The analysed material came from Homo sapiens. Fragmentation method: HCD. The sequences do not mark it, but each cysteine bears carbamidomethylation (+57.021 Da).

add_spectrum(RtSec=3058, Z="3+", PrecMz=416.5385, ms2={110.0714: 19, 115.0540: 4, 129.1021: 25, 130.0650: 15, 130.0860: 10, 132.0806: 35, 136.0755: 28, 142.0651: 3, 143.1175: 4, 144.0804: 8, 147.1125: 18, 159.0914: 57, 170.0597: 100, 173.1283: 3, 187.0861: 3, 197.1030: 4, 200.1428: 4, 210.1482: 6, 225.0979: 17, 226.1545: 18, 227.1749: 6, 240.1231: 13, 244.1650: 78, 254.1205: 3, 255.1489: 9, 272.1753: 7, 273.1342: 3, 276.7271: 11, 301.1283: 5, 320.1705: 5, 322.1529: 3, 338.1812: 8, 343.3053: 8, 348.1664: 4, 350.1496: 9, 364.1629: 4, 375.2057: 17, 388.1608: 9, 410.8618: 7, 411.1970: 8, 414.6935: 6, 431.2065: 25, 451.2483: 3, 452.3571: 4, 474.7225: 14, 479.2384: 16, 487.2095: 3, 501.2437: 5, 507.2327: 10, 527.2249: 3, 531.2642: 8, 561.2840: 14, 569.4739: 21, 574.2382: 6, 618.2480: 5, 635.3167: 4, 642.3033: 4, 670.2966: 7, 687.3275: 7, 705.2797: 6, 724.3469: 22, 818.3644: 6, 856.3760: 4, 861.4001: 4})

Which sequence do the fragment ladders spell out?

The precursor sits at m/z 416.5385 with charge 3+, so the neutral mass is 1246.594 Da.

Reading from the C-terminal end, the y series starts at water plus a proton (19.018):
y1 147.1125: +128.0947 = K
y2 244.1650: +97.0525 = P
y3 375.2057: +131.0407 = M
y4 561.2840: +186.0783 = W
y5 724.3469: +163.0629 = Y
y6 861.4001: +137.0532 = H
From the final y ion to the full peptide (MH+): 386.20 = unidentified residues

Sequence with mass gaps: {386.20}HYWMPK.

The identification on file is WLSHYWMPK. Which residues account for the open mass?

386.20 Da is WLS, whose residues add up to 386.195.
The whole peptide comes to 1246.596 Da, against 1246.594 measured.

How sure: high
Fragment matches:
imm(H): 110.0714
y1-H2O: 129.1021
y1-NH3: 130.0860
imm(Y): 136.0755
y1: 147.1125
imm(W): 159.0914
SH-CO internal: 197.1030
SH internal: 225.0979
y2-H2O: 226.1545
y2: 244.1650
a2: 272.1753
HY-CO internal: 273.1342
HY internal: 301.1283
LSH-H2O internal: 320.1705
YW-CO internal: 322.1529
LSH internal: 338.1812
YW internal: 350.1496
y3: 375.2057
SHY internal: 388.1608
precursor-NH3^3: 410.8618
precursor-NH3^3 iso1: 411.1970
y6^2: 431.2065
y7^2: 474.7225
HYW internal: 487.2095
LSHY internal: 501.2437
y8^2: 531.2642
y4: 561.2840
SHYW internal: 574.2382
HYWM internal: 618.2480
b5: 687.3275
y5: 724.3469
y6: 861.4001